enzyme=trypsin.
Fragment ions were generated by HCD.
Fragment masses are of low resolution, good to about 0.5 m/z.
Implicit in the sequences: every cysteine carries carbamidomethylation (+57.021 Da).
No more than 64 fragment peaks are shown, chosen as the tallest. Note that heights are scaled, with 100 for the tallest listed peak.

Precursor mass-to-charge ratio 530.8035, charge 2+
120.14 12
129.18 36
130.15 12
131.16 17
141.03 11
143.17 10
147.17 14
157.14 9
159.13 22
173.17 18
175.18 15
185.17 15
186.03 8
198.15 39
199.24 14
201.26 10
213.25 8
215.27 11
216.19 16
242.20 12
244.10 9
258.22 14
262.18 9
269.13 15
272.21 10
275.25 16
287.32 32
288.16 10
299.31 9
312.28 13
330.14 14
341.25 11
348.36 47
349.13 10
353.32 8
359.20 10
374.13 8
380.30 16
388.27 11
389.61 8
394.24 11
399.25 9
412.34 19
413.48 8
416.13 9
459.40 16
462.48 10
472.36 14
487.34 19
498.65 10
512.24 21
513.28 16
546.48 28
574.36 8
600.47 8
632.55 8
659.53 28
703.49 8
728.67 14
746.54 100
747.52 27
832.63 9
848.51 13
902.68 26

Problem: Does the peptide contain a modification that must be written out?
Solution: Nope.

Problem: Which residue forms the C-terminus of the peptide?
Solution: It is lysine (K).

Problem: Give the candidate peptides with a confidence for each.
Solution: ASGVSLSAIQK 0.99

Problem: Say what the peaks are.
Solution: y1-H2O+ 129.18, a2+ 131.16, y1+ 147.17, b2+ 159.13, b3-H2O+ 198.15, b3+ 216.19, y2-NH3+ 258.22, y2+ 275.25, a4+ 287.32, y3+ 388.27, y4+ 459.40, y5+ 546.48, y6+ 659.53, y7+ 746.54, y7+ M+1 747.52, y9+ 902.68

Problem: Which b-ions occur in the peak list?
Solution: b2 and b3.

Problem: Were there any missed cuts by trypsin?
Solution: No, none.